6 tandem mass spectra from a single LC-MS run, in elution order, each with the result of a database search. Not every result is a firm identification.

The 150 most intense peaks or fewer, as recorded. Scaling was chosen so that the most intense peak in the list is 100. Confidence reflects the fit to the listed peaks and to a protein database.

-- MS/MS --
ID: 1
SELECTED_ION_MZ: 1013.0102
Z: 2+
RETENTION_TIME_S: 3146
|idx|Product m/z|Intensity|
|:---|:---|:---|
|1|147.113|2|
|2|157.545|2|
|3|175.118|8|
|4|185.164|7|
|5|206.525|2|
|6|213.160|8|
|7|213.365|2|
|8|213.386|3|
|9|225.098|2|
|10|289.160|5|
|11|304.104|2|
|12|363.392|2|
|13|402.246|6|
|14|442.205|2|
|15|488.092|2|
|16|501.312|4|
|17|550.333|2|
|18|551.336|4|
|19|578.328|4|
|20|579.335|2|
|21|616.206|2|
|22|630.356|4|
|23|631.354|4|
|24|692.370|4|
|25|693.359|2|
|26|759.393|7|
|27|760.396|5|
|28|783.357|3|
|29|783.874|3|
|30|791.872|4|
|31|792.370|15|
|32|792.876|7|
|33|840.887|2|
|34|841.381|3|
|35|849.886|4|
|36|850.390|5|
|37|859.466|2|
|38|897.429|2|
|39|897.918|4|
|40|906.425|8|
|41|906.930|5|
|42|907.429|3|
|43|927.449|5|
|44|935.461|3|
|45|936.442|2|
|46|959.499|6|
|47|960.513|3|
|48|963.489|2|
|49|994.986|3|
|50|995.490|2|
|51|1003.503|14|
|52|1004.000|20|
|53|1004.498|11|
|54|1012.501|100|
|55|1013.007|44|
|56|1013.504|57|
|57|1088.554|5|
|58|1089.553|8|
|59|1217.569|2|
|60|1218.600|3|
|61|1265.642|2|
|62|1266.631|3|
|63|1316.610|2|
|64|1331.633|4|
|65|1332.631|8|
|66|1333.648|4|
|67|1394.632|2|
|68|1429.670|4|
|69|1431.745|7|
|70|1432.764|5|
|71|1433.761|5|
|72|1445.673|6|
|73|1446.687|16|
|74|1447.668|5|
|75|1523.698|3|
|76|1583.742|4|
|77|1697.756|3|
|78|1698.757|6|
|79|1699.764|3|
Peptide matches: {"VIIDHN(+0.98)NEETVEEVLNR via the M+1 peak": "70%", "VIIDHNN(+0.98)EETVEEVLNR via the M+1 peak": "20%"}
Peak labels (top candidate): 175.118 (y1), 289.160 (y2), 402.246 (y3), 501.312 (y4), 630.356 (y5), 759.393 (y6), 959.499 (y8), 1088.554 (y9), 1331.633 (y11), 1446.687 (y12), 1583.742 (y13), 792.370 (y13^2), 1698.757 (y14), 849.886 (y14^2), 906.425 (y15^2), 213.160 (b2), 578.328 (b5), 693.359 (b6), 936.442 (b8), 1394.632 (b12), 1523.698 (b13), 1429.670 (y12-NH3), 783.357 (y13-H2O^2), 840.887 (y14-H2O^2), 841.381 (y14-NH3^2), 897.429 (y15-H2O^2), 897.918 (y15-NH3^2), 185.164 (a2), 550.333 (a5), 1003.503 (precursor-H2O^2), 1004.000 (precursor-NH3^2), 1012.501 (precursor^2), 551.336 (a5 isotope), 579.335 (b5 isotope), 631.354 (y5 isotope), 760.396 (y6 isotope), 792.876 (y13^2 isotope), 850.390 (y14^2 isotope), 906.930 (y15^2 isotope), 907.429 (y15^2 2nd isotope), 1004.498 (precursor-NH3^2 isotope), 1013.007 (precursor^2 isotope), 1013.504 (precursor^2 2nd isotope), 1089.553 (y9 isotope), 1332.631 (y11 isotope), 1699.764 (y14 isotope)

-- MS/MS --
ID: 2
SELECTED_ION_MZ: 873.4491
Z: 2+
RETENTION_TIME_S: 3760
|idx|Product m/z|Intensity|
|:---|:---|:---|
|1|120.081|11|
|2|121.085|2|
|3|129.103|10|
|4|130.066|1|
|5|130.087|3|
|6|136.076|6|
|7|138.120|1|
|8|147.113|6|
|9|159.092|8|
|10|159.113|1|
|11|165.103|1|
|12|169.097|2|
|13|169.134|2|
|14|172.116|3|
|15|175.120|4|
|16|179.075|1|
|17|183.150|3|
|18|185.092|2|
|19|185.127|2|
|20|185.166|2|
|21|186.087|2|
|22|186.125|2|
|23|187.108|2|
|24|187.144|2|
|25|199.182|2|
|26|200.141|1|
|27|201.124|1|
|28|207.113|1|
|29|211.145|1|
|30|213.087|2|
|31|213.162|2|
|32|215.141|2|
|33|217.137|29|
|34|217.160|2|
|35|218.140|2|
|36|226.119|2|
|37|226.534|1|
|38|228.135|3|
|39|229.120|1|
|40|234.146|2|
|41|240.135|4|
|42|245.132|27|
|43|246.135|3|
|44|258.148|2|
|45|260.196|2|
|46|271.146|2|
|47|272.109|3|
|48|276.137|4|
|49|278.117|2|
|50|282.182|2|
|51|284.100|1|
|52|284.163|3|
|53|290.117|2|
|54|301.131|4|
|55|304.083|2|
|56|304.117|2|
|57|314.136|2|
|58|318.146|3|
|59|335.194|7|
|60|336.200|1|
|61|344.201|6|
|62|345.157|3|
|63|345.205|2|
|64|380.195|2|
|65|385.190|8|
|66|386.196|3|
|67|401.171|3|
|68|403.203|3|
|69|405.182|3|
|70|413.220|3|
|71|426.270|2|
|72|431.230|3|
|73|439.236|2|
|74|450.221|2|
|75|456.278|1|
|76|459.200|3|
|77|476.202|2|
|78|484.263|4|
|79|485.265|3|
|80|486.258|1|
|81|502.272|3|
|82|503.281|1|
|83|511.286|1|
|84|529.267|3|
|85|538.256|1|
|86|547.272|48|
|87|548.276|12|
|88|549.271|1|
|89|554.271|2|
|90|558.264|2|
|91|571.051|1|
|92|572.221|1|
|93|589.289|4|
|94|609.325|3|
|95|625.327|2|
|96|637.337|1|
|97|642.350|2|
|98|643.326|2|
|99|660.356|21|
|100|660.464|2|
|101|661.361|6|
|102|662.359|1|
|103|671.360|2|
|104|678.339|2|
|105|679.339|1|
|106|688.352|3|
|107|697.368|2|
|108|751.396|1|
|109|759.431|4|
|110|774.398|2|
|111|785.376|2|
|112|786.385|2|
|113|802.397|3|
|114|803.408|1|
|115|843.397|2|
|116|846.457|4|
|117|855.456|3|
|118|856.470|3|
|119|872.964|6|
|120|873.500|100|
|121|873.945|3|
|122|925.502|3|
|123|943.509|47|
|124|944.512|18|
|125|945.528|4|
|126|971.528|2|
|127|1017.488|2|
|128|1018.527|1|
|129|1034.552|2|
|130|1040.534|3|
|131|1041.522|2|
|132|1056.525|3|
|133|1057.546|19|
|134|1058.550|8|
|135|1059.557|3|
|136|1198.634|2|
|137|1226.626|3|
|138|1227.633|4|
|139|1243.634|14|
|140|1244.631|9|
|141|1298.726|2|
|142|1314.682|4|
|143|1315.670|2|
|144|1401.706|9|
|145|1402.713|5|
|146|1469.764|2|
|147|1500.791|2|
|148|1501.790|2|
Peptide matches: {"MLVSAWNPSVLPDTSK via the M+1 peak": "99%"}
Formula: C78H125N19O24S; Order taken from the database: M1-L2
Peak labels: 147.113 (y1), 234.146 (y2), 335.194 (y3), 450.221 (y4), 547.272 (y5), 660.356 (y6), 759.431 (y7), 846.457 (y8), 943.509 (y9), 1057.546 (y10), 1243.634 (y11), 1314.682 (y12), 1401.706 (y13), 1500.791 (y14), 245.132 (b2), 344.201 (b3), 431.230 (b4), 502.272 (b5), 688.352 (b6), 802.397 (b7), 1198.634 (b11), 129.103 (y1-H2O), 130.087 (y1-NH3), 529.267 (y5-H2O), 642.350 (y6-H2O), 643.326 (y6-NH3), 925.502 (y9-H2O), 1040.534 (y10-NH3), 1226.626 (y11-NH3), 413.220 (b4-H2O), 484.263 (b5-H2O), 785.376 (b7-NH3), 217.137 (a2), 774.398 (a7), 159.113 (int. VS-CO), 169.097 (int. VS-H2O), 183.150 (int. LP-CO), 185.092 (int. PS), 185.166 (int. LV-CO), 187.108 (int. VS), 211.145 (int. LP), 213.087 (int. PD), 213.162 (int. LV), 240.135 (int. VSA-H2O), 258.148 (int. VSA), 284.163 (int. PSV), 301.131 (int. WN), 304.117 (int. DTS), 314.136 (int. PDT), 345.157 (int. SAW), 401.171 (int. PDTS), 459.200 (int. SAWN), 609.325 (int. PSVLPD), 159.092 (imm W), 218.140 (a2 isotope), 246.135 (b2 isotope), 336.200 (y3 isotope), 345.205 (b3 isotope), 548.276 (y5 isotope), 661.361 (y6 isotope), 662.359 (y6 2nd isotope), 786.385 (b7-NH3 isotope), 944.512 (y9 isotope), 1058.550 (y10 isotope), 1059.557 (y10 2nd isotope), 1227.633 (y11-NH3 isotope), 1244.631 (y11 isotope), 1402.713 (y13 isotope), 1501.790 (y14 isotope)

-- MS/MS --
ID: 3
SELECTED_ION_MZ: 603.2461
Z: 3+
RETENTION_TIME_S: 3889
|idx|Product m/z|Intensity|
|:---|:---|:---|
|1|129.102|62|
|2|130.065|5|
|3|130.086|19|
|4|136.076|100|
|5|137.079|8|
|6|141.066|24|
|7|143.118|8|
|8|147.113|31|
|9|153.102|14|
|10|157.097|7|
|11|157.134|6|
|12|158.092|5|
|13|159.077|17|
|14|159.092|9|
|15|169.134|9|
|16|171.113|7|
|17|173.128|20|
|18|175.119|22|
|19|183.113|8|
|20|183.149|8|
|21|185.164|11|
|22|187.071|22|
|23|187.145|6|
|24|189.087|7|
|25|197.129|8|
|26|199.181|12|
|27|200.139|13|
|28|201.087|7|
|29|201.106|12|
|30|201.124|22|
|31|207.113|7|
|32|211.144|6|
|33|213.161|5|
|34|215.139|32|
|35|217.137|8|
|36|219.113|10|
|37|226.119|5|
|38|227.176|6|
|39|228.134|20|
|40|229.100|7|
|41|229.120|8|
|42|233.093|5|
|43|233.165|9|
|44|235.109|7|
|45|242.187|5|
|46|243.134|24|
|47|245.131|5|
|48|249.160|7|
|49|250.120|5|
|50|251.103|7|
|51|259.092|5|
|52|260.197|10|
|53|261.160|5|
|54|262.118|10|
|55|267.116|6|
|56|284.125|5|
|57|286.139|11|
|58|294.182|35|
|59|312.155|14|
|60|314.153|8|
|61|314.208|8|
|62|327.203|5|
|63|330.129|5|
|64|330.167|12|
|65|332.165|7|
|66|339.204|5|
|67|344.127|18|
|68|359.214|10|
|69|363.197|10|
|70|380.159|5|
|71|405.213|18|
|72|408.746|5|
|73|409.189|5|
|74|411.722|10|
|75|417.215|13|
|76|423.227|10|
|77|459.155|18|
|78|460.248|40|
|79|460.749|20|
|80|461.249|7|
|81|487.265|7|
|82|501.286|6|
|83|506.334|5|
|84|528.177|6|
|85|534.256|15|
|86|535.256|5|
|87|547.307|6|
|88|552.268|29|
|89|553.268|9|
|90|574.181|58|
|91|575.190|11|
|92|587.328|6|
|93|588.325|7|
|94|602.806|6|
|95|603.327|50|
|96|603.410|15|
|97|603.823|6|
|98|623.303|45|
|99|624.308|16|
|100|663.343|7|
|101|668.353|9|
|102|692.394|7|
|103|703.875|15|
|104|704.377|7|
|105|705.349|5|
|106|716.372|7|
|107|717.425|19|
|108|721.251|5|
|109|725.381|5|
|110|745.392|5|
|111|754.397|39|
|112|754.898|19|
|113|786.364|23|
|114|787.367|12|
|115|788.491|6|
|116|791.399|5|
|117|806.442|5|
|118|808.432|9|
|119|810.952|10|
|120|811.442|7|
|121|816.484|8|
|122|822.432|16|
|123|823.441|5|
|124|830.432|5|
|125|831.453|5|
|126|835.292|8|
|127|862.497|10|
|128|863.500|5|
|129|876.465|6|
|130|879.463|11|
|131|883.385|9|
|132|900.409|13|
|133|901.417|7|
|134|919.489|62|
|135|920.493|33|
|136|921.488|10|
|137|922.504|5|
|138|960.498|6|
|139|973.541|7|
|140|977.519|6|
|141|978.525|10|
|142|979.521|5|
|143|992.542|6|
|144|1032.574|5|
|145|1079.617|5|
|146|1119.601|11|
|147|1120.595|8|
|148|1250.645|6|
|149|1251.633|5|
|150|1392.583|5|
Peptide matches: {"ADPMDDDFNYAEEFK via the M+1 peak": "99%"}
Formula: C79H107N17O30S; Order taken from the database: A1-D2, M4-F8
Peak labels: 147.113 (y1), 294.182 (y2), 423.227 (y3), 552.268 (y4), 623.303 (y5), 312.155 (y5^2), 786.364 (y6), 900.409 (y7), 187.071 (b2), 284.125 (b3), 129.102 (y1-H2O), 130.086 (y1-NH3), 405.213 (y3-H2O), 534.256 (y4-H2O), 883.385 (y7-NH3), 159.077 (a2), 330.129 (int. AEE), 344.127 (int. DPM), 459.155 (int. DPMD), 574.181 (int. PMDDD), 721.251 (int. PMDDDF), 136.076 (imm Y), 137.079 (imm Y isotope), 535.256 (y4-H2O isotope), 553.268 (y4 isotope), 575.190 (int. PMDDD isotope), 624.308 (y5 isotope), 787.367 (y6 isotope), 901.417 (y7 isotope)

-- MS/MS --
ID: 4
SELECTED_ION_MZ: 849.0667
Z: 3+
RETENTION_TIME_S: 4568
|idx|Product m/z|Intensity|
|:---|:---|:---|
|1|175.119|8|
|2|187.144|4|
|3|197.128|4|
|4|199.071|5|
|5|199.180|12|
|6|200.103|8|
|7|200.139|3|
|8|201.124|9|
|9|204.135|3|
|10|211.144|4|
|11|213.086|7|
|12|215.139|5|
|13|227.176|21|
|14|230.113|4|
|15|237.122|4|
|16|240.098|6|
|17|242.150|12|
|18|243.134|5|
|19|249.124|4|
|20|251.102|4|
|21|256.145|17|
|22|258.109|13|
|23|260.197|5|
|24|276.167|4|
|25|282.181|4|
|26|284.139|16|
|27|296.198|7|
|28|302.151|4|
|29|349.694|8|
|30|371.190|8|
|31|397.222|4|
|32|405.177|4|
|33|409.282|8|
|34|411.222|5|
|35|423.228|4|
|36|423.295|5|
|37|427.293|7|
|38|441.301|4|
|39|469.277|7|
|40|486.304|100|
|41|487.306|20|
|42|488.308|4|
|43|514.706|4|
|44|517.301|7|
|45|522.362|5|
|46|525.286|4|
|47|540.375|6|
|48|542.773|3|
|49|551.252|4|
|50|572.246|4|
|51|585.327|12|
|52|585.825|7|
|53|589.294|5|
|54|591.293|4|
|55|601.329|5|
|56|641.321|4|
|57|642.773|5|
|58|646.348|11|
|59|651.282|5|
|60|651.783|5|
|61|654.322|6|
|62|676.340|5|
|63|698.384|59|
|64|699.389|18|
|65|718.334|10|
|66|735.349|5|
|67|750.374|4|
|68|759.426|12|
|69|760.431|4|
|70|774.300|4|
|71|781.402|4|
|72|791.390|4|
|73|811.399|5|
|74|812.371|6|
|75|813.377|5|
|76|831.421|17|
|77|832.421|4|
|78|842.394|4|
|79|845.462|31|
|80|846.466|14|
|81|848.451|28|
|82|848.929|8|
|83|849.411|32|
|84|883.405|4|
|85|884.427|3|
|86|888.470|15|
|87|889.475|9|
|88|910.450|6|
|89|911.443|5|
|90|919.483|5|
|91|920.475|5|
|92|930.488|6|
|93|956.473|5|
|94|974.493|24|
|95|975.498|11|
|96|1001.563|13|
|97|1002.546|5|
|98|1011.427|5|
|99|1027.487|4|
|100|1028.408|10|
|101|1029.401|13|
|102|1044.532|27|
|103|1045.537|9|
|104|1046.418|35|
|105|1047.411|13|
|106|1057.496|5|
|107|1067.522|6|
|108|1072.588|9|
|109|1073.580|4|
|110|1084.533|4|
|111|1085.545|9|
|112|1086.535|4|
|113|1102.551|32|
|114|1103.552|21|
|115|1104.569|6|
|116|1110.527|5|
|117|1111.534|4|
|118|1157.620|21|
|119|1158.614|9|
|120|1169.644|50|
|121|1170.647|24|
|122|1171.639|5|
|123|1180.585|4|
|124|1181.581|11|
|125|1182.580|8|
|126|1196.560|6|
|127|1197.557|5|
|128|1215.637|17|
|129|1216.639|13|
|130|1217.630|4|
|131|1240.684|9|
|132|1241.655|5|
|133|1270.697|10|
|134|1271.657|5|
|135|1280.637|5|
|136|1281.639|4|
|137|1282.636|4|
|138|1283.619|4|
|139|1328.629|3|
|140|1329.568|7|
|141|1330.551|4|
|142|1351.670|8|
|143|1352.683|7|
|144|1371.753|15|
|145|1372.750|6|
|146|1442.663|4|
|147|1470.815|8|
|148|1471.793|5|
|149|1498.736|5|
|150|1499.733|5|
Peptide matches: {"VGMGDGQQASN(+0.98)PWLQEFPDPITR via the M+1 peak": "40%", "VGMGDGQQ(+0.98)ASNPWLQEFPDPITR via the M+1 peak": "25%", "VGMGDGQ(+0.98)QASNPWLQEFPDPITR via the M+1 peak": "25%"}
Peak labels (top candidate): 175.119 (y1), 276.167 (y2), 486.304 (y4), 601.329 (y5), 698.384 (y6), 349.694 (y6^2), 845.462 (y7), 423.228 (y7^2), 974.493 (y8), 1102.551 (y9), 1215.637 (y10), 1046.418 (b11), 1329.568 (b13), 469.277 (y4-NH3), 956.473 (y8-H2O), 1084.533 (y9-H2O), 542.773 (y9-H2O^2), 842.394 (y14-NH3^2), 1028.408 (b11-H2O), 1029.401 (b11-NH3), 371.190 (int. LQE), 397.222 (int. PWL), 405.177 (int. QEF), 525.286 (int. PWLQ), 654.322 (int. PWLQE), 487.306 (y4 isotope), 488.308 (y4 2nd isotope), 699.389 (y6 isotope), 846.466 (y7 isotope), 975.498 (y8 isotope), 1085.545 (y9-H2O isotope), 1103.552 (y9 isotope), 1216.639 (y10 isotope)

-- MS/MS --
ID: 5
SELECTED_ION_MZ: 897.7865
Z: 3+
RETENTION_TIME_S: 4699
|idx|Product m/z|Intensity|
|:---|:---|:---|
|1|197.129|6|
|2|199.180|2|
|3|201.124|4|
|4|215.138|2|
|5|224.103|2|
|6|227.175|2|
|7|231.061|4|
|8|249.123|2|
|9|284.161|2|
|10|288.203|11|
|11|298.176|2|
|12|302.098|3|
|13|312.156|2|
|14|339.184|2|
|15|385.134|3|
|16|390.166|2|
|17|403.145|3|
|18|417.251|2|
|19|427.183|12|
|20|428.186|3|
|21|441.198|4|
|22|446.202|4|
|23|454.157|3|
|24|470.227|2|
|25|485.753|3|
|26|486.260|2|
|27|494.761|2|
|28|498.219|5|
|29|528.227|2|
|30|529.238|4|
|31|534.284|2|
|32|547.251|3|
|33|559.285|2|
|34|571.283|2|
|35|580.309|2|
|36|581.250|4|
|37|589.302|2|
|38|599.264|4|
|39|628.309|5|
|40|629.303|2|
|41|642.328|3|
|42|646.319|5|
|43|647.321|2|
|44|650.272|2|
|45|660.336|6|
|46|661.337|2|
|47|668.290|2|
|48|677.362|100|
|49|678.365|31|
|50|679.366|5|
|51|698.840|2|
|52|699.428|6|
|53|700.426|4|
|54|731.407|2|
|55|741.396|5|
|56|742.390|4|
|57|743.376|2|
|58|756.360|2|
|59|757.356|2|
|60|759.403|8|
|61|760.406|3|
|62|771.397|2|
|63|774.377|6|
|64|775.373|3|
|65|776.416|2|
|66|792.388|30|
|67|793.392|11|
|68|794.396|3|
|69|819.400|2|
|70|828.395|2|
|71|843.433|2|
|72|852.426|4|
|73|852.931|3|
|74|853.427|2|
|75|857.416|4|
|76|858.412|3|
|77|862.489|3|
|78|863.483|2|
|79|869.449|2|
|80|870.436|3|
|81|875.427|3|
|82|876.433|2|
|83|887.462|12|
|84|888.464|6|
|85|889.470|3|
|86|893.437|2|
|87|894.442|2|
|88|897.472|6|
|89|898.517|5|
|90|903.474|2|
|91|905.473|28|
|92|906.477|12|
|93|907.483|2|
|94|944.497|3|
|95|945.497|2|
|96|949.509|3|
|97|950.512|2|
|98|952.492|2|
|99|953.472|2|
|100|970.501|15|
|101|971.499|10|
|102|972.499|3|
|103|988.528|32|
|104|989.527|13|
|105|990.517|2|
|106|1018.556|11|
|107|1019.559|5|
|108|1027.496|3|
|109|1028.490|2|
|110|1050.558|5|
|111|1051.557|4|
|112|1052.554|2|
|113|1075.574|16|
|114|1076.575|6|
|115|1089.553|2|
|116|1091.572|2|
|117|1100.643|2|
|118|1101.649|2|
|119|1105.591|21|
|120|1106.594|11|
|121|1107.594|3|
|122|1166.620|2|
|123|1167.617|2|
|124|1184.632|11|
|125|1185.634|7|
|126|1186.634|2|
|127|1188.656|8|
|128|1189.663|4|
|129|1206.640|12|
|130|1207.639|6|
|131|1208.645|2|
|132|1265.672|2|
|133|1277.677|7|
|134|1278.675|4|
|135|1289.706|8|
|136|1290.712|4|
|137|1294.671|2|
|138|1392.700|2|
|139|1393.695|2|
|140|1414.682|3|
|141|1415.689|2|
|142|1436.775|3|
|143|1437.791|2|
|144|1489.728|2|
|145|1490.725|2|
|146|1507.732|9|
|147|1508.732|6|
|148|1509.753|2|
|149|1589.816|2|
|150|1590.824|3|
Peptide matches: {"IPSFNTVQTPVN(+0.98)DATSLLDPYEIR": "98%"}
Formula: C120H187N29O41; Order taken from the database: I1-S3, F4-N5, P10-V11, Y21-E22, I23-R24
Peak labels: 288.203 (y2), 580.309 (y4), 677.362 (y5), 339.184 (y5^2), 792.388 (y6), 905.473 (y7), 1018.556 (y8), 1105.591 (y9), 1206.640 (y10), 1277.677 (y11), 1392.700 (y12), 1507.732 (y13), 852.426 (y15^2), 298.176 (b3), 559.285 (b5), 660.336 (b6), 759.403 (b7), 887.462 (b8), 1184.632 (b11), 1414.682 (b13), 774.377 (y6-H2O), 1489.728 (y13-H2O), 894.442 (y16-NH3^2), 642.328 (b6-H2O), 741.396 (b7-H2O), 869.449 (b8-H2O), 870.436 (b8-NH3), 970.501 (b9-H2O), 1166.620 (b11-H2O), 731.407 (a7), 197.129 (int. PV), 199.180 (int. LL-CO), 201.124 (int. TV), 227.175 (int. LL), 231.061 (int. N(+0.98)D), 302.098 (int. N(+0.98)DA), 312.156 (int. PVN(+0.98)), 390.166 (int. PYE), 403.145 (int. N(+0.98)DAT), 427.183 (int. PVN(+0.98)D), 446.202 (int. PSFN), 498.219 (int. PVN(+0.98)DA), 547.251 (int. PSFNT), 599.264 (int. PVN(+0.98)DAT), 646.319 (int. PSFNTV), 428.186 (int. PVN(+0.98)D isotope), 647.321 (int. PSFNTV isotope), 661.337 (b6 isotope), 678.365 (y5 isotope), 679.366 (y5 2nd isotope), 760.406 (b7 isotope), 793.392 (y6 isotope), 794.396 (y6 2nd isotope), 852.931 (y15^2 isotope), 853.427 (y15^2 2nd isotope), 888.464 (b8 isotope), 889.470 (b8 2nd isotope), 906.477 (y7 isotope), 907.483 (y7 2nd isotope), 971.499 (b9-H2O isotope), 972.499 (b9-H2O 2nd isotope), 1019.559 (y8 isotope), 1106.594 (y9 isotope), 1107.594 (y9 2nd isotope), 1167.617 (b11-H2O isotope), 1185.634 (b11 isotope), 1186.634 (b11 2nd isotope), 1207.639 (y10 isotope), 1208.645 (y10 2nd isotope), 1278.675 (y11 isotope), 1393.695 (y12 isotope), 1415.689 (b13 isotope), 1490.725 (y13-H2O isotope), 1508.732 (y13 isotope)

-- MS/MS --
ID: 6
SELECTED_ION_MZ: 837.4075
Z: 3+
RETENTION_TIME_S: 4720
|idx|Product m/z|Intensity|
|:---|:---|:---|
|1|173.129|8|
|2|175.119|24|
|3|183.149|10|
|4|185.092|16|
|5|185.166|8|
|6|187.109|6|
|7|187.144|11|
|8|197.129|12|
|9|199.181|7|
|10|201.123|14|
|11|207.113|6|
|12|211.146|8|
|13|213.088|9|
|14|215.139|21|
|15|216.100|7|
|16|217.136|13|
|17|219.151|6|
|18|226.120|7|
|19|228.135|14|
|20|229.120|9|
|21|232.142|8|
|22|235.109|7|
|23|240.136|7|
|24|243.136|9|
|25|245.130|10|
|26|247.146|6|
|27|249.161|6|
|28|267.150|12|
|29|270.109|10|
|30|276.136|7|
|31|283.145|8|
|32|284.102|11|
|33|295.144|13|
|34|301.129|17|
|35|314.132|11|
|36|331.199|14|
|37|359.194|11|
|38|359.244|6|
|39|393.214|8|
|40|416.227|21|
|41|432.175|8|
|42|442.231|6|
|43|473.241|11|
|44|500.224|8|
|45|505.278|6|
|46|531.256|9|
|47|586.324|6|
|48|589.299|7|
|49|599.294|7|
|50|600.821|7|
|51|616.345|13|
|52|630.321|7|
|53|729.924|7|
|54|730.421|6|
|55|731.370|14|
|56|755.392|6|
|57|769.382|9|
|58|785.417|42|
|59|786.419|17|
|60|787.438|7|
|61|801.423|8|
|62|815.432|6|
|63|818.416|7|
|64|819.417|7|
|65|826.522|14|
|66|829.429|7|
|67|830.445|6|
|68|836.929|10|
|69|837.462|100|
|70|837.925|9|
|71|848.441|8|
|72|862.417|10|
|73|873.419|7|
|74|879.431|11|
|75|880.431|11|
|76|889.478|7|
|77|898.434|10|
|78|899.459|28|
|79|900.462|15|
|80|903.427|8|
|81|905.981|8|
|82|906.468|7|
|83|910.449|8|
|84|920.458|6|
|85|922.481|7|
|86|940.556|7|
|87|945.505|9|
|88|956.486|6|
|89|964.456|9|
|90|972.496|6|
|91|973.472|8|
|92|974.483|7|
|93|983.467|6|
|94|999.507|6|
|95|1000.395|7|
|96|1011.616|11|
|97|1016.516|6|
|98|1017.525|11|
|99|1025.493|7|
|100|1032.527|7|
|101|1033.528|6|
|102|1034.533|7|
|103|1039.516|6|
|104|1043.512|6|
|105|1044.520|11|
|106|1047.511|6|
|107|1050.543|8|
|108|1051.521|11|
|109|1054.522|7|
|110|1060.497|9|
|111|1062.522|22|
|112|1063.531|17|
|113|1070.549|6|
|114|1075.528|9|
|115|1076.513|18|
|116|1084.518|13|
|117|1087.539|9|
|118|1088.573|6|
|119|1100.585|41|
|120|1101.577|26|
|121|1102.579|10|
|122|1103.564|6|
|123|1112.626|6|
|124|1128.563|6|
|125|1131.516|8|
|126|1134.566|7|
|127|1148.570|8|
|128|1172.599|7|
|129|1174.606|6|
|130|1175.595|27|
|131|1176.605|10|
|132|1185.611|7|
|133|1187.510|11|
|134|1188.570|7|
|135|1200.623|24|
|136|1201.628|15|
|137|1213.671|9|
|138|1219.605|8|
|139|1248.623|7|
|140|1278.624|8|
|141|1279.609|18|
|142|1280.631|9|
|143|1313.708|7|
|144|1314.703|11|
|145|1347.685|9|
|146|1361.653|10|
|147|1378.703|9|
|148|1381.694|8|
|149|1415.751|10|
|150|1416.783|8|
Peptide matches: {"ASELTEGNAWFQLYNPVDDAIR via the M+1 peak": "85%"}
Formula: C112H165N29O37; Protein match: Alpha-hydroxy acid oxidase (V1I91_01280, A0ABU7IP06); Order taken from the database: A1-L13, P16-V17, A20-I21
Peak labels: 175.119 (y1), 359.244 (y3), 589.299 (y5), 785.417 (y7), 393.214 (y7^2), 899.459 (y8), 1062.522 (y9), 1044.520 (y9-H2O), 270.109 (b3-H2O), 786.419 (y7 isotope), 900.462 (y8 isotope), 1063.531 (y9 isotope)

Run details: Source organism: Maribacter sp. MAR_2009_72. Sample details: strain: MAR_2009_72 (DSM 29384); material: cells; medium: HaHa_100V with 0.3 g/L casamino acids; treatment: galactose; dose: 2 g/L; time: harvest at OD600 0.25. Proteolytic enzyme: trypsin. Precursors were fragmented using HCD; instrument: Q Exactive HF.